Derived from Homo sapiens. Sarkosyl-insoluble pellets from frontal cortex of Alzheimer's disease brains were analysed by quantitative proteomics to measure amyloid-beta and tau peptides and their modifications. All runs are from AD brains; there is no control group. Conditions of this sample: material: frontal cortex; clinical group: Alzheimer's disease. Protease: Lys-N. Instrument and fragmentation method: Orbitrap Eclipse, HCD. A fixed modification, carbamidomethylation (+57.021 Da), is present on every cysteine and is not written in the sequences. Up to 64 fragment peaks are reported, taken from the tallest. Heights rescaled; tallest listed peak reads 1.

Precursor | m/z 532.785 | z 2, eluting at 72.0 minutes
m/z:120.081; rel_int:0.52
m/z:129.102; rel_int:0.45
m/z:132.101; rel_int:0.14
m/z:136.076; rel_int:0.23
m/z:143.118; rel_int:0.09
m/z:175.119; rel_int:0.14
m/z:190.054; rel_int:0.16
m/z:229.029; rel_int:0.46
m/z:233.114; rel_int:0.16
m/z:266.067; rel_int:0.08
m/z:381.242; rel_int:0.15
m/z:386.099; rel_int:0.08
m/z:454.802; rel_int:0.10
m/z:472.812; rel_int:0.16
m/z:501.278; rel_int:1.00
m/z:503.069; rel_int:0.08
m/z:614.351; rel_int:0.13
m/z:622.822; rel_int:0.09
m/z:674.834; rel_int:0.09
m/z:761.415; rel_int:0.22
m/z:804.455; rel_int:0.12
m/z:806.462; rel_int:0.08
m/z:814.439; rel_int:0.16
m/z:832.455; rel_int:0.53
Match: KLSVEGFAVD
Certainty: 90%
Runners-up: nothing close
Modified residues: none
Formula: C48H77N11O16
Theoretical neutral mass: 1063.5550 Da
Intensity explained: 32%
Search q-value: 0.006
Order not fixed by the main ion series: K1-G6, V9-D10
Annotation:
| m/z | ion |
|---|---|
| 233.114 | y2 |
| 614.351 | b6 |
| 761.415 | b7 |
| 832.455 | b8 |
| 814.439 | b8-H2O |
| 120.081 | immonium F |